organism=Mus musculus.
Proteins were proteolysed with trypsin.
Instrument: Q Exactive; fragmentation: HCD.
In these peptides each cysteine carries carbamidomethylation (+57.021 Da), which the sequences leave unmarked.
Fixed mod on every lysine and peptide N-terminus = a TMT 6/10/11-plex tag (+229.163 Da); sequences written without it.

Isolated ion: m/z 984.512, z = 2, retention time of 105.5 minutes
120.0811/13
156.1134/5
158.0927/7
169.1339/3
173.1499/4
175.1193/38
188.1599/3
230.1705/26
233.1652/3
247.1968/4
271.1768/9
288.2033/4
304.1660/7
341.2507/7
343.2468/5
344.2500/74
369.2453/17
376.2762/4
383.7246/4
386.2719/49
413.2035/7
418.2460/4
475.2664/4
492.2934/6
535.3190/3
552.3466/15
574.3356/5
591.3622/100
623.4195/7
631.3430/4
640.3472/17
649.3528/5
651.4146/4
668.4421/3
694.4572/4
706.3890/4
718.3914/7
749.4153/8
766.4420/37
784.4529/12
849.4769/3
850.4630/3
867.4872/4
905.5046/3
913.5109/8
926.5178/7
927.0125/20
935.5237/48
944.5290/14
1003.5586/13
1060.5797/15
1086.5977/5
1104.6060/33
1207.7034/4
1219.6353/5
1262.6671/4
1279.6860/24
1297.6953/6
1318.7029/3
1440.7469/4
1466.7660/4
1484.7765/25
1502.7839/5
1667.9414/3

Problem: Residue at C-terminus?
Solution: Arginine, R.

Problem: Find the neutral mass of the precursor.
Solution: Neutral mass: 1967.009 Da; formula: (m/z − 1.00728) × 2.

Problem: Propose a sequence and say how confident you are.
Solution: RPS[Phospho]VDTPVTDVGFLR - confident, 99%

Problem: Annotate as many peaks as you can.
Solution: {"immonium F": 120.0811, "y1-NH3": 158.0927, "y1": 175.1193, "intact tag": 230.1705, "y2-NH3": 271.1768, "y2": 288.2033, "internal VGF": 304.1660, "b1": 386.2719, "internal VDTP": 413.2035, "y3-NH3": 418.2460, "y4-NH3": 475.2664, "y4": 492.2934, "b3-H3PO4": 552.3466, "y5-NH3": 574.3356, "y5": 591.3622, "b10-H3PO4^2": 640.3472, "b4-H3PO4": 651.4146, "y6": 706.3890, "b12-H3PO4^2": 718.3914, "b5-H3PO4": 766.4420, "b6-H3PO4": 867.4872, "p-H3PO4^2": 935.5237, "y9": 1003.5586, "y10-H2O": 1086.5977, "y10": 1104.6060, "y11": 1219.6353, "b10-H3PO4": 1279.6860, "y12": 1318.7029, "y14-H3PO4": 1484.7765}

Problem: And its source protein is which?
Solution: Brain-enriched guanylate kinase-associated protein (Begain, Q68EF6), residues 244 to 258.

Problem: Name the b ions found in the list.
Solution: b1.

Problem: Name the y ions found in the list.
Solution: y1, y2, y4, y5, y6, y9, y10, y11 and y12.

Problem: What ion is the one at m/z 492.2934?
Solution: The peak at m/z 492.2934 comes from y4, that is, the last 4 residues (GFLR), charge 1+.